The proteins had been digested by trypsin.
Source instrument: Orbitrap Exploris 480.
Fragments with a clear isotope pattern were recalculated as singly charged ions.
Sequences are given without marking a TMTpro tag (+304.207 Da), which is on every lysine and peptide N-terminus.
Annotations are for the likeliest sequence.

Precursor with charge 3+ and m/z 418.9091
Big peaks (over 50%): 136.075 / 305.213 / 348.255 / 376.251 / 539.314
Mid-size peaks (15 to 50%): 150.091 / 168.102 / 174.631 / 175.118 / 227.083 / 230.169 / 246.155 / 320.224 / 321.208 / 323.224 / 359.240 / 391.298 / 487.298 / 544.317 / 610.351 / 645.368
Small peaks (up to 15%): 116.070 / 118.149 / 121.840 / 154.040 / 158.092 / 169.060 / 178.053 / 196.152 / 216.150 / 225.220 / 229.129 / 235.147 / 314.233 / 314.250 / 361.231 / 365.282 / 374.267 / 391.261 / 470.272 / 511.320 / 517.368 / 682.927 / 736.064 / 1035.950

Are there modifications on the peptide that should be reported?
No, there is none to report.

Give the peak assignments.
[(376.251, "b1"), (539.314, "b2"), (136.075, "immonium Y"), (348.255, "a1"), (305.213, "tag ion"), (175.118, "y1"), (544.317, "y5"), (610.351, "b3"), (246.155, "y2"), (487.298, "y4"), (645.368, "y6"), (359.240, "y3"), (511.320, "a2"), (229.129, "y2-NH3"), (470.272, "y4-NH3"), (158.092, "y1-NH3")]

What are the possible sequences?
1) AYATGQIAR 99%

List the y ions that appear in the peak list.
y1, y2, y3, y4, y5 and y6.

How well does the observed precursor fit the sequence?
m/z calculated: 418.9090. Resulting error: +0.2 ppm.

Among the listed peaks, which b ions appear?
b1, b2 and b3.